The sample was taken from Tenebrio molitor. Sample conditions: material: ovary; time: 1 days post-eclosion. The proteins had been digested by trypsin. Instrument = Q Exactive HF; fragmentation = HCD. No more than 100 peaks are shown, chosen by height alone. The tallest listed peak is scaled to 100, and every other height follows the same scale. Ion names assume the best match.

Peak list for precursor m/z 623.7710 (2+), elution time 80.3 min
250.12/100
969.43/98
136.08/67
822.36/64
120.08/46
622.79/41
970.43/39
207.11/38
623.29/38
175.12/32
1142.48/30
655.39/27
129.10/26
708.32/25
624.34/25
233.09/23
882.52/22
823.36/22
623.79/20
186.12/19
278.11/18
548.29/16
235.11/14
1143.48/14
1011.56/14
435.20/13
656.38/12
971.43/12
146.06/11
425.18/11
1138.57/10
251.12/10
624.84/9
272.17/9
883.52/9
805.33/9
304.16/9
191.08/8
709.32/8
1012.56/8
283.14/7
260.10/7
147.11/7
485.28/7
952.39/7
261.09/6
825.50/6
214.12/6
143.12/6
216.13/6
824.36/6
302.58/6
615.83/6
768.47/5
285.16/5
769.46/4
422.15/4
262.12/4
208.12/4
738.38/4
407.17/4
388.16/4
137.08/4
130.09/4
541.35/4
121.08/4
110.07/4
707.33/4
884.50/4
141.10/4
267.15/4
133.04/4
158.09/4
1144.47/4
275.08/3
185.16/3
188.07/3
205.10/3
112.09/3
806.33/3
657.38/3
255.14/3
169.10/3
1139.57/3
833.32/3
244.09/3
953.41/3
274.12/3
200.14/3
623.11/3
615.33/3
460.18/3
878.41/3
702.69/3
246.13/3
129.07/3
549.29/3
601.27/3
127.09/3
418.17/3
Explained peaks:
- y1, 175.12
- y2, 304.16
- y3, 435.20
- y4, 548.29
- y5, 708.32
- y6, 822.36
- y7, 969.43
- b2, 278.11
- b3, 425.18
- y1-NH3, 158.09
- y3-NH3, 418.17
- y6-NH3, 805.33
- y7-NH3, 952.39
- b2-H2O, 260.10
- b2-NH3, 261.09
- b3-H2O, 407.17
- a2, 250.12
- int. C(+57.02)L-CO, 246.13
- int. FN, 262.12
- int. C(+57.02)L, 274.12
- int. NC(+57.02), 275.08
- int. NC(+57.02)L, 388.16
- int. FNC(+57.02), 422.15
- immonium R-NH3, 112.09
- immonium F, 120.08
- immonium C(cam), 133.04
- immonium Y, 136.08
- immonium F M+1, 121.08
- immonium Y M+1, 137.08
- a2 M+1, 251.12
- y4 M+1, 549.29
- y5 M+1, 709.32
- y6-NH3 M+1, 806.33
- y6 M+1, 823.36
- y7 M+1, 970.43
- y7 M+2, 971.43
ID: NYFNC(+57.02)LMER, 0.99
Elemental formula: C53H79N15O16S2
Calculated monoisotopic mass: 1245.5271 Da
Mass error: +0.3 ppm
Intensity explained: 53%
Bond coverage: 7 of 8
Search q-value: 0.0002
Protein: Chemosensory protein CSP9 mRNA (GEV33_003106, A0A0C5DMM7)
Position in protein: 45-53
Protein's organism: Tenebrio molitor
Precursor neutral mass: 1245.527 Da